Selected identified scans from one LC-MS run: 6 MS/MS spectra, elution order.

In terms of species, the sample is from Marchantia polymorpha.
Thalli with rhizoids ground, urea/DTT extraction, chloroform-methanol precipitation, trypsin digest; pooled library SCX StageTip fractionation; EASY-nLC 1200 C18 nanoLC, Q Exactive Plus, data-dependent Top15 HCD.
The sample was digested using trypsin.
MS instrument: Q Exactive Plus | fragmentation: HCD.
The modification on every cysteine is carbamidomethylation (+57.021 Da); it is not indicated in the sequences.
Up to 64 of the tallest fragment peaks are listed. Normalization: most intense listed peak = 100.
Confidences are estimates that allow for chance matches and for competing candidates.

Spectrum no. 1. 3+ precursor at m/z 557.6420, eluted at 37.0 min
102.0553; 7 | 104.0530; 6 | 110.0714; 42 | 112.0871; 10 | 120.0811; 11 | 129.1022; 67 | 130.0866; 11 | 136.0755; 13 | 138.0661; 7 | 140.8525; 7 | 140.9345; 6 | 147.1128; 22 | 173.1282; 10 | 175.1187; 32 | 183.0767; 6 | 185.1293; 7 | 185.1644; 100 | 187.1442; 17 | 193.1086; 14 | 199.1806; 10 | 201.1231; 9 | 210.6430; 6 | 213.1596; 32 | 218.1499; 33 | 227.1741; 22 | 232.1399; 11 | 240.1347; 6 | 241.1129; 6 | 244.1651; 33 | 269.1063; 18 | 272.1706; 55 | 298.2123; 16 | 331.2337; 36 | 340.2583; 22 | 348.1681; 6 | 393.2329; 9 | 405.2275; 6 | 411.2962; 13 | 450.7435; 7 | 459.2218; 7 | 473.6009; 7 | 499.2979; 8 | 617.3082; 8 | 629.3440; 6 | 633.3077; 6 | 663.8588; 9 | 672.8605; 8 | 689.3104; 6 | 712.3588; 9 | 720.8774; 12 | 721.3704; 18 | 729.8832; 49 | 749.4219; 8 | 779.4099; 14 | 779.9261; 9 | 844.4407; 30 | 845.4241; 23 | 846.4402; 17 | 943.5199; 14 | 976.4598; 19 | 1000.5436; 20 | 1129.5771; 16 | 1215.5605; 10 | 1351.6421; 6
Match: LVNSKEGPPTFEKPK
P(correct): 99%
Alternative assignments: nothing close
Modifications: none; Error: +0.1 ppm; Backbone bonds with an ion: 10 of 14; Order taken from the database: T10-K13
Assigned peaks: 147.1128 y1+, 244.1651 y2+, 749.4219 y6+, 943.5199 y8+, 1000.5436 y9+, 1129.5771 y10+, 629.3440 y11++, 672.8605 y12++, 729.8832 y13++, 779.4099 y14++, 213.1596 b2+, 129.1022 y1-H2O+, 130.0866 y1-NH3+, 663.8588 y12-H2O++, 720.8774 y13-H2O++, 721.3704 y13-NH3++, 185.1644 a2+, 459.2218 NSKE internal, 102.0553 imm. E, 120.0811 imm. F

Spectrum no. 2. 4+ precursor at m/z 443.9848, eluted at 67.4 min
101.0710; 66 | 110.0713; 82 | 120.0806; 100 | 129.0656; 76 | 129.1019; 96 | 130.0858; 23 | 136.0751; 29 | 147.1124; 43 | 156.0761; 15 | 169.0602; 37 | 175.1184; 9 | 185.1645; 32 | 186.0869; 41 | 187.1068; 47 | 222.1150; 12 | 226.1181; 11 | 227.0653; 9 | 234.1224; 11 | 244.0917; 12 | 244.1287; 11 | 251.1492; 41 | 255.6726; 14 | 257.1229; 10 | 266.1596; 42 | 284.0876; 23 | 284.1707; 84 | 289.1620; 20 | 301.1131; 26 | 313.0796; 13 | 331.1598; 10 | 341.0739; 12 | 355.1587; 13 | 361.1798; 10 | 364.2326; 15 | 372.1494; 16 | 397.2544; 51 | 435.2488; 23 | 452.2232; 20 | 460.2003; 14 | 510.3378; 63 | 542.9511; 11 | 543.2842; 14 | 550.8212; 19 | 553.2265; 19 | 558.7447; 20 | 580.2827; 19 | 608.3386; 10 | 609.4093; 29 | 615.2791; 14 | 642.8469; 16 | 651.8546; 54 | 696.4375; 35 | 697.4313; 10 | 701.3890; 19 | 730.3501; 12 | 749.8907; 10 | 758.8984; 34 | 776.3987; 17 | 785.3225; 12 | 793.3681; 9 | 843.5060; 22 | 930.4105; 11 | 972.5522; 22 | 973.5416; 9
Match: AGQDVSDKEFSVLLHK
P(correct): 99%
Alternative assignments: nothing close
Modifications: none; Error: -0.2 ppm; Backbone bonds with an ion: 14 of 15; Order taken from the database: A1-G2
Assigned peaks: 147.1124 y1+, 284.1707 y2+, 397.2544 y3+, 510.3378 y4+, 255.6726 y4++, 609.4093 y5+, 696.4375 y6+, 843.5060 y7+, 972.5522 y8+, 550.8212 y9++, 608.3386 y10++, 651.8546 y11++, 701.3890 y12++, 758.8984 y13++, 129.0656 b2+, 257.1229 b3+, 372.1494 b4+, 930.4105 b9+, 129.1019 y1-H2O+, 130.0858 y1-NH3+, 266.1596 y2-H2O+, 642.8469 y11-H2O++, 749.8907 y13-H2O++, 101.0710 a2+, 186.0869 GQ internal, 187.1068 VS internal, 244.0917 QD internal, 244.1287 DK internal, 251.1492 LH internal, 301.1131 GQD internal, 331.1598 SDK internal, 364.2326 LLH internal, 460.2003 SDKE internal, 110.0713 imm. H, 120.0806 imm. F

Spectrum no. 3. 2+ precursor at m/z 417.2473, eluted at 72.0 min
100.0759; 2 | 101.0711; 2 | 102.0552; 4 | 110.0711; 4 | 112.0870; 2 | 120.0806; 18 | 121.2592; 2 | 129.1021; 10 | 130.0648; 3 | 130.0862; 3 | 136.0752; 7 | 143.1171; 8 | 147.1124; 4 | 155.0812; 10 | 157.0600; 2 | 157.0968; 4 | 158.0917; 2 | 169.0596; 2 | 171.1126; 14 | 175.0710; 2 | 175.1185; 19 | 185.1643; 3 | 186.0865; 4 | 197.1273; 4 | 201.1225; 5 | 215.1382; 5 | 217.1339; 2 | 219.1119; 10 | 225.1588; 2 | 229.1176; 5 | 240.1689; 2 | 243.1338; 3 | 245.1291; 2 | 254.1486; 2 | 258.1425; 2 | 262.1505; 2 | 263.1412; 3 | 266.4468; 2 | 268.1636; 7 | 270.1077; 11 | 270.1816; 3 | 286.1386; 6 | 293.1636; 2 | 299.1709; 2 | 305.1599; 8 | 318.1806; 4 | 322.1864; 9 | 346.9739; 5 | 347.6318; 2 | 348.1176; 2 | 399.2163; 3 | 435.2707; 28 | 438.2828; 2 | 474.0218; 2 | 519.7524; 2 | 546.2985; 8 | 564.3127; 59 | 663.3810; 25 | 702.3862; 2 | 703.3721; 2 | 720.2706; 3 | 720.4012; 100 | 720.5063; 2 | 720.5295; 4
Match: LGVEIFR
P(correct): 99%
Alternative assignments: nothing close
Modifications: none; Error: -0.8 ppm; Backbone bonds with an ion: 6 of 6; Order taken from the database: none
Assigned peaks: 175.1185 y1+, 322.1864 y2+, 435.2707 y3+, 564.3127 y4+, 663.3810 y5+, 720.4012 y6+, 171.1126 b2+, 270.1816 b3+, 158.0917 y1-NH3+, 305.1599 y2-NH3+, 546.2985 y4-H2O+, 702.3862 y6-H2O+, 703.3721 y6-NH3+, 143.1171 a2+, 129.1021 GV-CO internal, 157.0968 GV internal, 201.1225 VE-CO internal, 215.1382 EI-CO internal, 229.1176 VE internal, 243.1338 EI internal, 286.1386 GVE internal, 102.0552 imm. E, 112.0870 imm. R-NH3, 120.0806 imm. F

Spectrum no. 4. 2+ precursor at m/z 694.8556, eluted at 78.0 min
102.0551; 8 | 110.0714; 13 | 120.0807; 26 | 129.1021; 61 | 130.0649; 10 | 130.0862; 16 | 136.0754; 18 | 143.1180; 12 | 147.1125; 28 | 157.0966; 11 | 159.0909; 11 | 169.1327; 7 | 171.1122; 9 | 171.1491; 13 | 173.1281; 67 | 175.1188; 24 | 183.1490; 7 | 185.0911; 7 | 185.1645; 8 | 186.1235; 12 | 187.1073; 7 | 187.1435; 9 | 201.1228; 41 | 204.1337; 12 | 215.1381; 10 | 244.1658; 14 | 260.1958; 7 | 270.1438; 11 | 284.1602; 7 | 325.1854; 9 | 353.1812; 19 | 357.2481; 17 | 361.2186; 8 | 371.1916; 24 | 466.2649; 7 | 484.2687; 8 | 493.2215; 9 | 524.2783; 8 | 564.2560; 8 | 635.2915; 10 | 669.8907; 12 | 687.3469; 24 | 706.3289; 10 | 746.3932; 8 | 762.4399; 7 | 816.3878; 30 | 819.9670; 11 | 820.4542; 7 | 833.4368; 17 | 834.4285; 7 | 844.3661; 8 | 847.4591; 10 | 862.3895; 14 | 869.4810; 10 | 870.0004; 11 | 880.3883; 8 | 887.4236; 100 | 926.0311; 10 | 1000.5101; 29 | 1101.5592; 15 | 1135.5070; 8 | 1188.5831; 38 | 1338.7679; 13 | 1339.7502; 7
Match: SLSTIAEYYSVR
P(correct): 99%
Alternative assignments: nothing close
Modifications: none; Error: -1.2 ppm; Backbone bonds with an ion: 9 of 11; Order taken from the database: S1-L2, S10-V11
Assigned peaks: 175.1188 y1+, 361.2186 y3+, 524.2783 y4+, 687.3469 y5+, 816.3878 y6+, 887.4236 y7+, 1000.5101 y8+, 1101.5592 y9+, 1188.5831 y10+, 201.1228 b2+, 270.1438 b3-H2O+, 371.1916 b4-H2O+, 173.1281 a2+, 187.1073 SV internal, 187.1435 TI-CO internal, 215.1381 TI internal, 102.0551 imm. E, 136.0754 imm. Y

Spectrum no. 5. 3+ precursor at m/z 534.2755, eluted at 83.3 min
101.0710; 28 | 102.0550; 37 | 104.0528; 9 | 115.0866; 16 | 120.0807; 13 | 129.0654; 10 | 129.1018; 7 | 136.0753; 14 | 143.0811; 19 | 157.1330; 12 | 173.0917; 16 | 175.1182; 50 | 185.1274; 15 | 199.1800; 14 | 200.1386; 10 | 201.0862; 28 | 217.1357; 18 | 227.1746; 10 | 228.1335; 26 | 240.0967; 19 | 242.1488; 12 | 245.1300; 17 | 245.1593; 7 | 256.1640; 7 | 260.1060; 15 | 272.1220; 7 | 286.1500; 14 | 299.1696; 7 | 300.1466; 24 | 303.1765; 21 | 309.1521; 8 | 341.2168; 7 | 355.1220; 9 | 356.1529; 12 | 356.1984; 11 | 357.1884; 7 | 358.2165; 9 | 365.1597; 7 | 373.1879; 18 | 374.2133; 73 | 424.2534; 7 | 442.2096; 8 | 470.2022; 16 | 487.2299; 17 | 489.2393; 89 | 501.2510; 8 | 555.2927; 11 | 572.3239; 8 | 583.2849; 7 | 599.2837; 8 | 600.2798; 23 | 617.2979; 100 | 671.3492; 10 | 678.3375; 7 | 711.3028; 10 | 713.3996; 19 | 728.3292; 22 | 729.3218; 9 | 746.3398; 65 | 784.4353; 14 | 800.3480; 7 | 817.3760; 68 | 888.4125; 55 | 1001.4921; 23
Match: GGIQMLLAAEQDAQR
P(correct): 99%
Alternative assignments: nothing close
Modifications: none; Error: +0.5 ppm; Backbone bonds with an ion: 11 of 14; Order taken from the database: G1-I3, Q4-M5
Assigned peaks: 175.1182 y1+, 303.1765 y2+, 374.2133 y3+, 489.2393 y4+, 617.2979 y5+, 309.1521 y5++, 746.3398 y6+, 817.3760 y7+, 888.4125 y8+, 1001.4921 y9+, 501.2510 y9++, 228.1335 b3+, 487.2299 b5+, 713.3996 b7+, 784.4353 b8+, 286.1500 y2-NH3+, 357.1884 y3-NH3+, 599.2837 y5-H2O+, 300.1466 y5-H2O++, 728.3292 y6-H2O+, 365.1597 y6-NH3++, 800.3480 y7-NH3+, 678.3375 y12-H2O++, 470.2022 b5-NH3+, 583.2849 b6-NH3+, 200.1386 a3+, 115.0866 AA-CO internal, 143.0811 AA internal, 157.1330 LA-CO internal, 173.0917 AE-CO internal, 185.1274 LA internal, 199.1800 LL-CO internal, 201.0862 AE internal, 217.1357 ML-CO internal, 227.1746 LL internal, 242.1488 IQ internal, 245.1300 ML internal, 256.1640 LAA internal, 260.1060 QM internal, 272.1220 AAE internal, 299.1696 GIQ internal, 358.2165 MLL internal, 373.1879 IQM internal, 101.0710 imm. Q, 102.0550 imm. E, 104.0528 imm. M

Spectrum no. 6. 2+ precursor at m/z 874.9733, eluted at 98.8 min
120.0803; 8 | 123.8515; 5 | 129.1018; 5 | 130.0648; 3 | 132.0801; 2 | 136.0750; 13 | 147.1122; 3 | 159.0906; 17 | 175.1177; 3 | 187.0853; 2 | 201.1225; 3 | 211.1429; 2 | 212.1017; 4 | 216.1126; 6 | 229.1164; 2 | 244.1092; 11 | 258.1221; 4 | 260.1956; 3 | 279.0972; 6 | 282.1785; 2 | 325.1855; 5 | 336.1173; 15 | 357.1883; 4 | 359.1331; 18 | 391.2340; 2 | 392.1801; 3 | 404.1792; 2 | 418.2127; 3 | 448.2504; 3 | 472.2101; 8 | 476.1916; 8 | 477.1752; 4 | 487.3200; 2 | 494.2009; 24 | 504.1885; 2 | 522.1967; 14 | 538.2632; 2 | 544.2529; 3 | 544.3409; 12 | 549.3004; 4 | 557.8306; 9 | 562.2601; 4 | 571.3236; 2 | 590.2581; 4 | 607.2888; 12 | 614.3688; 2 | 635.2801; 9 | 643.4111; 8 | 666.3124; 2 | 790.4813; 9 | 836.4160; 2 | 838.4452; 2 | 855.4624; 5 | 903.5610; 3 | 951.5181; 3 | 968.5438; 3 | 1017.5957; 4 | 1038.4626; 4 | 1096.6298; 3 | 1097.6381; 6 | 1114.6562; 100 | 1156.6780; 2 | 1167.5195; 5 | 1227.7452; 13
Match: YDGWLPNLFVGNLLK
P(correct): 99%
Alternative assignments: nothing close
Modifications: none; Error: +1.3 ppm; Backbone bonds with an ion: 12 of 14; Order taken from the database: Y1-D2, N12-L13
Assigned peaks: 147.1122 y1+, 260.1956 y2+, 487.3200 y4+, 544.3409 y5+, 643.4111 y6+, 790.4813 y7+, 903.5610 y8+, 1017.5957 y9+, 1114.6562 y10+, 557.8306 y10++, 1227.7452 y11+, 614.3688 y11++, 279.0972 b2+, 336.1173 b3+, 522.1967 b4+, 635.2801 b5+, 129.1018 y1-H2O+, 1097.6381 y10-NH3+, 504.1885 b4-H2O+, 494.2009 a4+, 607.2888 a5+, 211.1429 LP internal, 212.1017 PN internal, 216.1126 GW-CO internal, 244.1092 GW internal, 325.1855 LPN internal, 357.1883 GWL internal, 359.1331 DGW internal, 571.3236 PNLFV internal, 120.0803 imm. F, 136.0750 imm. Y, 159.0906 imm. W